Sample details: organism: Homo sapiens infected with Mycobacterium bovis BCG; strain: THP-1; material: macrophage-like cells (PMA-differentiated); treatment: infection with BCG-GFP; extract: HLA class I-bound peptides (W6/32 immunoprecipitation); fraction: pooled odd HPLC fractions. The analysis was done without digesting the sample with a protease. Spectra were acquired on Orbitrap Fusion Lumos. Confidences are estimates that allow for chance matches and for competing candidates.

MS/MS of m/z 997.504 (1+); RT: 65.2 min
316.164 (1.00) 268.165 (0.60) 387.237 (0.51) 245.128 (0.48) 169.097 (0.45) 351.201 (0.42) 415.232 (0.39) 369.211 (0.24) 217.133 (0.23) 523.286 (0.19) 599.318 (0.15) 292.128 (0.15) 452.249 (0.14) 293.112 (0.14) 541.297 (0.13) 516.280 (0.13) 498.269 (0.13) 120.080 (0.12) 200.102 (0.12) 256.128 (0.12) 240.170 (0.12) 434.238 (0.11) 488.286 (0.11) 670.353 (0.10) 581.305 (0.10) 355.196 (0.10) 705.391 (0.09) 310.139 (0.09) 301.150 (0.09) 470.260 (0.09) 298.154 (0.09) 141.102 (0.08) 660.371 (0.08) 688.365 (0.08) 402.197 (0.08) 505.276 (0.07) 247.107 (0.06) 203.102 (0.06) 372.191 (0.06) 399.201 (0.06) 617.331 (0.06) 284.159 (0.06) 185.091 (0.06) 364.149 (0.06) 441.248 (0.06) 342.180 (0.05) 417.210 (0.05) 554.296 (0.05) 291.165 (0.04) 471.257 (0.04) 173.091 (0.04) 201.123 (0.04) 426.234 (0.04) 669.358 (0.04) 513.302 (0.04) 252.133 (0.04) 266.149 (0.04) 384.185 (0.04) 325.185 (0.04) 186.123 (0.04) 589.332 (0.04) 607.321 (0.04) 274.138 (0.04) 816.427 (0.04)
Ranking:
1) FPAVTTAQY - 99%
Molecular formula: C47H68N10O14
Share of listed intensity explained: 61%
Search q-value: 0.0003
Protein: Valine--tRNA ligase (VARS1, P26640)
Observed mass: 996.497 Da
Annotation: immonium F (120.08), a2 (217.13), b2 (245.13), int(TTA-H2O) (256.13), int(PAV) (268.17), int(TTA) (274.14), y2-H2O (292.13), int(TAQ) (301.15), y2 (310.14), b3 (316.16), int(PAVT) (369.21), a4 (387.24), int(TTAQ) (402.20), b4 (415.23), int(PAVTT) (470.26), a5 (488.29), b5-H2O (498.27), b5 (516.28), int(PAVTTA) (541.30), a6 (589.33), b6-H2O (599.32), b6 (617.33), a7 (660.37), b7-H2O (670.35), b7 (688.37), b8 (816.43)